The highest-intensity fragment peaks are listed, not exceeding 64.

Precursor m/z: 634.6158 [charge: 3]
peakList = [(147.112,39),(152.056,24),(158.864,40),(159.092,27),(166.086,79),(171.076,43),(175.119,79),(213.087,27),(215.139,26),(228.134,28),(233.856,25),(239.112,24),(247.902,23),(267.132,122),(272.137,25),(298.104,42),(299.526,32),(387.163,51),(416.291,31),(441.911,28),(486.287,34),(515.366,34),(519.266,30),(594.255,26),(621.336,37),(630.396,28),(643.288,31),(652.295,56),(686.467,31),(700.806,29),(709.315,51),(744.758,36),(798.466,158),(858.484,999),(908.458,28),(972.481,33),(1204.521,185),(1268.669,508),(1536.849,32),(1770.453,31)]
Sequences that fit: {"RDN[Deamidated]GKPDFSADVNMSTF": "fairly confident"}
Intensity explained: 20%
Bonds covered: 7 of 16
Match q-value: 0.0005
Protein's organism: Caenorhabditis elegans
Observed mass: 1900.826 Da
Stretches of unproven order: R1-D2, G4-D11, M14-S15
Labelled peaks: y1 166.086 | y2 267.132 | b2 272.137 | b3 387.163 | b11-NH3²⁺ 594.255 | b12-H2O²⁺ 643.288 | b12²⁺ 652.295 | b13-NH3²⁺ 700.806 | b13²⁺ 709.315 | b11 1204.521

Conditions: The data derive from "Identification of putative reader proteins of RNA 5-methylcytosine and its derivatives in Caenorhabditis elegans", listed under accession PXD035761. The sample analysed here came from Caenorhabditis elegans. Sample conditions: material: whole worm lysate, RNA bait pulldown; time: gravid adult; medium: NGM plates with E. coli HB101. Proteins were proteolysed with trypsin. Instrument | Q Exactive. Fragments with a clear isotope pattern were recalculated as singly charged ions.